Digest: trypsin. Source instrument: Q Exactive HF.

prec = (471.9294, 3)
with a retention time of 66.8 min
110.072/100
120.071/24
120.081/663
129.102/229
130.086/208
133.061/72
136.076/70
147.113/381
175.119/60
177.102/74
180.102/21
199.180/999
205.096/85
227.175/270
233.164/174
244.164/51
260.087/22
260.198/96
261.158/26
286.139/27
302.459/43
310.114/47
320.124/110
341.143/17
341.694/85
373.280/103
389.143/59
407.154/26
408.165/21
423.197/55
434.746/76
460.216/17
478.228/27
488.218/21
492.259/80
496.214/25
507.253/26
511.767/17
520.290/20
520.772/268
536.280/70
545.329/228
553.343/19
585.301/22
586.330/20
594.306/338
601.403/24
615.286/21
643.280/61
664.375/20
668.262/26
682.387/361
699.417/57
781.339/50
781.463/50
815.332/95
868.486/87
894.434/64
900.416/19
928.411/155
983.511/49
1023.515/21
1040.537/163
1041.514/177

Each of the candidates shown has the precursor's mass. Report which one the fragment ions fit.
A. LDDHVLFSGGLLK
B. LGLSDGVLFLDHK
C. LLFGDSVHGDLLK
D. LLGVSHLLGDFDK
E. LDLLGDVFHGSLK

Choice C, LLFGDSVHGDLLK.

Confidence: 99%
Ions assigned: imm(H) = 110.072; imm(F) = 120.081; y1-H2O = 129.102; y1-NH3 = 130.086; y1 = 147.113; int(FG-CO) = 177.102; a2 = 199.180; int(FG) = 205.096; b2 = 227.175; int(LF-CO) = 233.164; int(GDS) = 260.087; y2 = 260.198; int(LF) = 261.158; int(GDL) = 286.139; int(HGD) = 310.114; int(FGD) = 320.124; y6^2+ = 341.694; y3 = 373.280; int(FGDS) = 407.154; int(HGDL) = 423.197; y8^2+ = 434.746; y9^2+ = 492.259; y10-H2O^2+ = 511.767; y10^2+ = 520.772; y5 = 545.329; y11-H2O^2+ = 585.301; y11^2+ = 594.306; y6-H2O = 664.375; y6 = 682.387; y7 = 781.463; y8 = 868.486; y9 = 983.511; y10-NH3 = 1023.515; y10 = 1040.537